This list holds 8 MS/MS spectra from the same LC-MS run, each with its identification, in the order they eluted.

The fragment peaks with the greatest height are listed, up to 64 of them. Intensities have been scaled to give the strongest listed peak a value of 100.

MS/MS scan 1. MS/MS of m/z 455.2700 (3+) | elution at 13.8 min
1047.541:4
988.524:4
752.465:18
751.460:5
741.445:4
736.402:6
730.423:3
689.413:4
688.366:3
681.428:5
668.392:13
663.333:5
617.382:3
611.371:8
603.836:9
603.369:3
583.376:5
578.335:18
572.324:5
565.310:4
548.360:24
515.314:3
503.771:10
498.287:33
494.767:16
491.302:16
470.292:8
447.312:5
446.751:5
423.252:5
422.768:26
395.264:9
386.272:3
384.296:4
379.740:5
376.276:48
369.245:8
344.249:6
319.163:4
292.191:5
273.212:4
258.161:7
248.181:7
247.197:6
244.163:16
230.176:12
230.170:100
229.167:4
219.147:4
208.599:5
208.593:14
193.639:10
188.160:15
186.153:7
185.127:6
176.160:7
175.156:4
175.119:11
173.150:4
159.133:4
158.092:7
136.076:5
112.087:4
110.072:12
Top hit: (tmt)-REIGTSDK(tmt)
Match confidence: very strong, 99%
Calculated monoisotopic mass: 1362.7873 Da
Precursor error: +0.7 ppm
Share of listed intensity explained: 45%
Source protein: Polyribonucleotide nucleotidyltransferase 1, mitochondrial (PNPT1, Q8TCS8)
Order taken from the database: G4-T5
Labelled peaks:
  112.087 R-NH3 immonium
  193.639 b1(2+)
  230.170 whole tag
  258.161 b2(2+)
  376.276 y1
  386.272 b1
  491.302 y2
  494.767 b7(2+)
  498.287 b2-NH3
  515.314 b2
  578.335 y3
  611.371 b3-NH3
  668.392 b4-NH3
  736.402 y5
  988.524 b7

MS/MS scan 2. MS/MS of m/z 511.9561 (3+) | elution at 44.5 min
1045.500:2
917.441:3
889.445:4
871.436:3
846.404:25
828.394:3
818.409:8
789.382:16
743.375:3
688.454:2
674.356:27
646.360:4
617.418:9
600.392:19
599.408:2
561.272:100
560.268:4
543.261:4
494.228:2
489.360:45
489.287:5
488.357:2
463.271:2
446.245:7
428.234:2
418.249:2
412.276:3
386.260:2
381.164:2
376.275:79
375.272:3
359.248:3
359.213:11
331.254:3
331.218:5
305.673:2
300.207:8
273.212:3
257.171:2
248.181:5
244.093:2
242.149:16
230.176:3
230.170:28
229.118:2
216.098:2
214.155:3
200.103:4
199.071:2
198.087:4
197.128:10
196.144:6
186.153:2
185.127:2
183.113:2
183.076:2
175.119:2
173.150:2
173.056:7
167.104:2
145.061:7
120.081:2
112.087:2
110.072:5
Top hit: (tmt)-QEEETAQLK(tmt)
Match confidence: strong, 95%
Calculated monoisotopic mass: 1532.8452 Da
Precursor error: +0.8 ppm
Share of listed intensity explained: 42%
Source protein: Rab GTPase-activating protein 1-like, isoform 10 (RABGAP1L, B7ZAP0)
Order taken from the database: Q1-T5
Labelled peaks:
  230.170 whole tag
  359.248 y1-NH3
  376.275 y1
  489.360 y2
  599.408 y3-H2O
  600.392 y3-NH3
  617.418 y3
  688.454 y4
  818.409 a5
  828.394 b5-H2O
  846.404 b5
  889.445 a6
  917.441 b6
  1045.500 b7

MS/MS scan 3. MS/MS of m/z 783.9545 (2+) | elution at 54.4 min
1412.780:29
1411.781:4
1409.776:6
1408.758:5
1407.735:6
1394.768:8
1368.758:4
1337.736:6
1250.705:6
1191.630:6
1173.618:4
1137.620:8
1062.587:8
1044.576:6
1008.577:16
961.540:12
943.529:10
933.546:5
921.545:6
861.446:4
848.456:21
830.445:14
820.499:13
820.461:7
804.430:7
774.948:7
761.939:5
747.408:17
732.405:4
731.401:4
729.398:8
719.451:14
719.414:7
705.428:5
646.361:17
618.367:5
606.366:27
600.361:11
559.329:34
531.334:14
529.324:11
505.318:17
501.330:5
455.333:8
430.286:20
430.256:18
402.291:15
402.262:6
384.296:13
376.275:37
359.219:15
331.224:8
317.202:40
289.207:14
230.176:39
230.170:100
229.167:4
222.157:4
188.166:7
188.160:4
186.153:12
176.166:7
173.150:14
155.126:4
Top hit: (tmt)-SLESTTLTEK(tmt)
Match confidence: very strong, 99%
Calculated monoisotopic mass: 1565.8918 Da
Precursor error: +1.7 ppm
Share of listed intensity explained: 65%
Source protein: Cysteine and glycine-rich protein 2 (CSRP2, Q16527)
Order taken from the database: none
Labelled peaks:
  230.170 whole tag
  289.207 a1
  317.202 b1
  376.275 y1
  402.291 a2
  430.286 b2
  505.318 y2
  531.334 a3
  559.329 b3
  606.366 y3
  618.367 a4
  646.361 b4
  719.414 a5
  719.451 y4
  729.398 b5-H2O
  747.408 b5
  774.948 parent-H2O(2+)
  820.461 a6
  820.499 y5
  830.445 b6-H2O
  848.456 b6
  921.545 y6
  933.546 a7
  943.529 b7-H2O
  961.540 b7
  1008.577 y7
  1044.576 b8-H2O
  1062.587 b8
  1137.620 y8
  1173.618 b9-H2O
  1191.630 b9
  1250.705 y9

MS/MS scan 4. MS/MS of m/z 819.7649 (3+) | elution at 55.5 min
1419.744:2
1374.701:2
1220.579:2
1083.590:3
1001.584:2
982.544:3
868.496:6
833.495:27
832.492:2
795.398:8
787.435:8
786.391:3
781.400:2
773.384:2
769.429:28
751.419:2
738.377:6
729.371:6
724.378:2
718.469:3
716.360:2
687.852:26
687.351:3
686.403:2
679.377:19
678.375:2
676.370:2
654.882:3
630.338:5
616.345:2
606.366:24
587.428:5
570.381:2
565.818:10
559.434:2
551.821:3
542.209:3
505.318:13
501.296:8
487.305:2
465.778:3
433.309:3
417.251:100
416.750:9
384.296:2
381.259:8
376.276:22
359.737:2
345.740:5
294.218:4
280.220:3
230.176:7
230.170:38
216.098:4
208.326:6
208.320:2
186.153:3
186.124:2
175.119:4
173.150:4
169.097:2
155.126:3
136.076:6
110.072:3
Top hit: (tmt)-K(tmt)MDPAEEDTNVYTEK(tmt)
Match confidence: very strong, 99%
Calculated monoisotopic mass: 2456.2713 Da
Precursor error: +0.6 ppm
Share of listed intensity explained: 75%
Source protein: Syndecan-2 (SDC2, P34741)
Order taken from the database: none
Labelled peaks:
  136.076 Y immonium
  169.097 internal-PA
  216.098 internal-TN
  230.170 whole tag
  294.218 b1(2+)
  359.737 b2(2+)
  376.276 y1
  417.251 b3(2+)
  465.778 b4(2+)
  487.305 y2-H2O
  501.296 b5(2+)
  505.318 y2
  542.209 internal-PAEED
  559.434 a1
  565.818 b6(2+)
  587.428 b1
  606.366 y3
  630.338 b7(2+)
  687.852 b8(2+)
  718.469 b2
  729.371 b9-H2O(2+)
  738.377 b9(2+)
  751.419 y4-H2O
  769.429 y4
  786.391 b10-H2O(2+)
  795.398 b10(2+)
  833.495 b3
  868.496 y5
  982.544 y6
  1001.584 b5
  1083.590 y7
  1374.701 b8

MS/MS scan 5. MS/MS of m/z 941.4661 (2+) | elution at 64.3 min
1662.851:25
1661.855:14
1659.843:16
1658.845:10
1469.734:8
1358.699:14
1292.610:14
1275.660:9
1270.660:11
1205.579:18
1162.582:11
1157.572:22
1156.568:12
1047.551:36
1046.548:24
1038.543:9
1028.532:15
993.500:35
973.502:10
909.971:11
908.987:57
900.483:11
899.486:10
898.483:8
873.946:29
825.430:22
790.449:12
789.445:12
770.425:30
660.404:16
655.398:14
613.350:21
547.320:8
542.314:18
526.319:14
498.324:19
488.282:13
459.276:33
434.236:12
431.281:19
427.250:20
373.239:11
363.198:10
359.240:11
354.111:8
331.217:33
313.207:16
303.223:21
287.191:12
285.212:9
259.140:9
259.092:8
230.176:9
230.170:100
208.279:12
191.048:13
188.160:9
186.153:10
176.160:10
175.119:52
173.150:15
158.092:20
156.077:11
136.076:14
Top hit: (tmt)-M(ox)NVSPDVNYEELAR
Match confidence: strong, 90%
Calculated monoisotopic mass: 1880.9141 Da
Precursor error: +1.9 ppm
Share of listed intensity explained: 32%
Source protein: 26S proteasome regulatory subunit 6A (PSMC3, P17980)
Order taken from the database: M1-V3, P5-D6, V7-E10, L12-A13
Labelled peaks:
  136.076 Y immonium
  158.092 y1-NH3
  175.119 y1
  230.170 whole tag
  359.240 y3
  427.250 b2-CH4SO
  488.282 y4
  526.319 b3-CH4SO
  613.350 b4-CH4SO
  825.430 b6-CH4SO
  993.500 y8
  1038.543 b8-CH4SO
  1205.579 y10
  1292.610 y11
Apparently also in the isolation window: (tmt)-TQM(ox)LDQEELLASTR, charge 2, m/z 940.49; its peaks: y3 363.198, y4 434.236, b2 459.276, y5 547.320, y6 660.404, y7 789.445, y9 1046.548

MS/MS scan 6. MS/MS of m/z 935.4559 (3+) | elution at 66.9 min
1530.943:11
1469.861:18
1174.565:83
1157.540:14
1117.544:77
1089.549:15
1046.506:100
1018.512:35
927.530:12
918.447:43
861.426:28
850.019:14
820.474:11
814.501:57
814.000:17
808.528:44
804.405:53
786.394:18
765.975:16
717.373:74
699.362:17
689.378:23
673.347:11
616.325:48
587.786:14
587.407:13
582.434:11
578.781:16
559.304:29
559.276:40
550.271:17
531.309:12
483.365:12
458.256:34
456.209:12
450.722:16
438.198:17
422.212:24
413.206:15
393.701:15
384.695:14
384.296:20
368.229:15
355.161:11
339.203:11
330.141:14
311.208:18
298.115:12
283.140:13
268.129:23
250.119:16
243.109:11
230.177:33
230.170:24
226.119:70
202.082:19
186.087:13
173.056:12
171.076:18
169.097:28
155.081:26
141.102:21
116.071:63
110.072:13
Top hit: (tmt)-GGNTGTSGGQAGPAGLSTPSTSTSNNSLP
Match confidence: strong, 90%
Calculated monoisotopic mass: 2803.3423 Da
Precursor error: +1.3 ppm
Share of listed intensity explained: 62%
Source protein: AT-rich interactive domain-containing protein 3A (ARID3A, Q99856)
Order taken from the database: G1-N3, P13-L28
Labelled peaks:
  116.071 y1
  141.102 internal-PA-CO
  155.081 internal-GP
  169.097 internal-PA
  186.087 internal-GQ
  202.082 internal-SN
  226.119 internal-AGP
  230.170 whole tag
  243.109 internal-GGQ
  283.140 internal-GPAG
  330.141 internal-GNTG
  339.203 internal-PAGL
  413.206 y4-NH3
  458.256 b3
  531.309 a4
  559.304 b4
  616.325 b5
  689.378 a6
  699.362 b6-H2O
  717.373 b6
  786.394 b7-H2O
  804.405 b7
  861.426 b8
  918.447 b9
  1018.512 a10
  1046.506 b10
  1089.549 a11
  1117.544 b11
  1157.540 b12-NH3
  1174.565 b12

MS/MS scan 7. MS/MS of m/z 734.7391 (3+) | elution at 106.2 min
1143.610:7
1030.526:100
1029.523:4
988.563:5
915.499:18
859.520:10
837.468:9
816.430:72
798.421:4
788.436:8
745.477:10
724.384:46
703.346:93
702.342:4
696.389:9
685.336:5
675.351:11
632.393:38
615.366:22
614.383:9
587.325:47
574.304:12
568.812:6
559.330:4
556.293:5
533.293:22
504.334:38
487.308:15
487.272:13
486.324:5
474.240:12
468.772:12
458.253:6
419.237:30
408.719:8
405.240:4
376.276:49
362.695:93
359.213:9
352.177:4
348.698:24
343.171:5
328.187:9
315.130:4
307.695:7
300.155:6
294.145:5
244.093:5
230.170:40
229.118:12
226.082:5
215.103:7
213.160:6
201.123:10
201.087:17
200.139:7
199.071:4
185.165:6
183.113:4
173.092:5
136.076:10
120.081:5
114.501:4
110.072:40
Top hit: (tmt)-EQSELVDLAENIQQK(tmt)
Match confidence: very strong, 99%
Calculated monoisotopic mass: 2201.1945 Da
Precursor error: +0.4 ppm
Share of listed intensity explained: 61%
Source protein: Conserved oligomeric Golgi complex subunit 3 (COG3, Q96JB2)
Order taken from the database: none
Labelled peaks:
  173.092 internal-AE-CO
  185.165 internal-LV-CO
  201.087 internal-AE
  201.123 internal-DL-CO
  213.160 internal-LV
  215.103 internal-VD
  226.082 internal-EN-H2O
  229.118 internal-DL
  230.170 whole tag
  244.093 internal-EN
  300.155 internal-DLA
  315.130 internal-AEN
  328.187 internal-LVD
  359.213 b1
  376.276 y1
  486.324 y2-H2O
  487.272 b2
  487.308 y2-NH3
  504.334 y2
  556.293 b3-H2O
  574.304 b3
  614.383 y3-H2O
  615.366 y3-NH3
  632.393 y3
  675.351 a4
  685.336 b4-H2O
  703.346 b4
  745.477 y4
  788.436 a5
  798.421 b5-H2O
  816.430 b5
  859.520 y5
  915.499 b6
  988.563 y6
  1030.526 b7
  1143.610 b8

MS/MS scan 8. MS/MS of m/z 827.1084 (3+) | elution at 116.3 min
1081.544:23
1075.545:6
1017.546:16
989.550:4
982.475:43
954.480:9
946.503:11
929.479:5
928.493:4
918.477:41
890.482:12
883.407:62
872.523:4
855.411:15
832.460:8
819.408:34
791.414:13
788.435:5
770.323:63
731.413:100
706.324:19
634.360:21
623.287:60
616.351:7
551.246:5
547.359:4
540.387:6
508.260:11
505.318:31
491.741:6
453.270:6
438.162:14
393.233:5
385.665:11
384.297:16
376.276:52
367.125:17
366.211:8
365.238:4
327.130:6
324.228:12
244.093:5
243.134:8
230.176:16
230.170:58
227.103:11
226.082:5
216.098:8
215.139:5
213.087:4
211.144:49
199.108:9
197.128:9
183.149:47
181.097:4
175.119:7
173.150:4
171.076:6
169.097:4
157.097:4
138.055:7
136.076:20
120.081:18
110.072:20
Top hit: (tmt)-YDDM(ox)LVVPIIENTPEEK(tmt)
Match confidence: very strong, 99%
Calculated monoisotopic mass: 2478.2969 Da
Precursor error: +2.6 ppm
Share of listed intensity explained: 81%
Source protein: Methylthioribulose-1-phosphate dehydratase (APIP, Q96GX9)
Order taken from the database: P8-I10
Labelled peaks:
  136.076 Y immonium
  181.097 internal-TP-H2O
  183.149 internal-PI-CO
  197.128 internal-VP
  199.108 internal-TP
  211.144 internal-PI
  215.139 internal-IE-CO
  216.098 internal-NT
  226.082 internal-EN-H2O
  227.103 internal-PE
  230.170 whole tag
  243.134 internal-IE
  244.093 internal-EN
  324.228 internal-PII
  365.238 a1
  366.211 y4(2+)
  376.276 y1
  393.233 b1
  453.270 internal-PIIE
  505.318 y2
  508.260 b2
  616.351 y3-H2O
  623.287 b3
  634.360 y3
  706.324 b4-CH4SO
  731.413 y4
  770.323 b4
  819.408 b5-CH4SO
  832.460 y5
  855.411 a5
  883.407 b5
  918.477 b6-CH4SO
  928.493 y6-H2O
  929.479 y6-NH3
  946.503 y6
  954.480 a6
  982.475 b6
  1017.546 b7-CH4SO
  1075.545 y7
  1081.544 b7

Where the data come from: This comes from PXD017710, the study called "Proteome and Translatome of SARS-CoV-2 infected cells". Sample organism: Homo sapiens. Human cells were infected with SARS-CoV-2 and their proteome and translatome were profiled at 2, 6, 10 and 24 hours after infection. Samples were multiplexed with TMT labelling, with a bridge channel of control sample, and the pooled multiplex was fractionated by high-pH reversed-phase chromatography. The sample: run type: fraction series; material: cells; fraction: 3. The digest was prepared with trypsin. Acquisition: HCD on Q Exactive HF.